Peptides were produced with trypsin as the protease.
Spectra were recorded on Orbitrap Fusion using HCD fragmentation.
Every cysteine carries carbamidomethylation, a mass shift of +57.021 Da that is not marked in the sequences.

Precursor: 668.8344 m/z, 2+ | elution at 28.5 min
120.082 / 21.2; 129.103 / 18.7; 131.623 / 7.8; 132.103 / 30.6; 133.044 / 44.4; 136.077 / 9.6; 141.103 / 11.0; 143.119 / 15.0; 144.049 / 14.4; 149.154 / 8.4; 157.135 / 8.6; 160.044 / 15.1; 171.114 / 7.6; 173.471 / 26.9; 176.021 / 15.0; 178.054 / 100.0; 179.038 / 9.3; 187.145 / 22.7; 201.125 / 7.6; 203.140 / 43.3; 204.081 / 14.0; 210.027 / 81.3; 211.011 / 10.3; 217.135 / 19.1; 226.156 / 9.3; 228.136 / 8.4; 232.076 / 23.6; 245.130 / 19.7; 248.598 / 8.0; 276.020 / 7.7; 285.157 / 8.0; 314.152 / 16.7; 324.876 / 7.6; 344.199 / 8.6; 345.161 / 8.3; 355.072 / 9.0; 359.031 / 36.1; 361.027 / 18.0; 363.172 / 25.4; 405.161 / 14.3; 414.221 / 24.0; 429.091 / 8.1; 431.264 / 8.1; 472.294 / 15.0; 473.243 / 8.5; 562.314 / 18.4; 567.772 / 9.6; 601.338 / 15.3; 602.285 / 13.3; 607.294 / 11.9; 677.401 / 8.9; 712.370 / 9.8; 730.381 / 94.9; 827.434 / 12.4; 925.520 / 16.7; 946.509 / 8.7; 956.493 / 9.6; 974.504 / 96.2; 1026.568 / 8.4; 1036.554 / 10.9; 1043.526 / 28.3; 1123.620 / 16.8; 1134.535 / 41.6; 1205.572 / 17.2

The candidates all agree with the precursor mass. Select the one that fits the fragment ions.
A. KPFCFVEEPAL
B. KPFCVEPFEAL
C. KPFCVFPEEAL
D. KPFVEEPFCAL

Selected: D, KPFVEEPFCAL. b and y ions matched: 6 for A, 6 for B, 6 for C and 14 for D.

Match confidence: very high
Marked peaks:
y1+	132.103
y2+	203.140
y3+	363.172
y5+	607.294
b2+	226.156
b4+	472.294
b5+	601.338
b6+	730.381
b7+	827.434
b7++	414.221
b8+	974.504
b9+	1134.535
b9++	567.772
b10+	1205.572
y3-H2O+	345.161
b6-H2O+	712.370
b8-H2O+	956.493
a8+	946.509
internal PFV	344.199
internal PFC	405.161
internal PFVE	473.243
internal PFVEE	602.285
imm. F	120.082
imm. C(cam)	133.044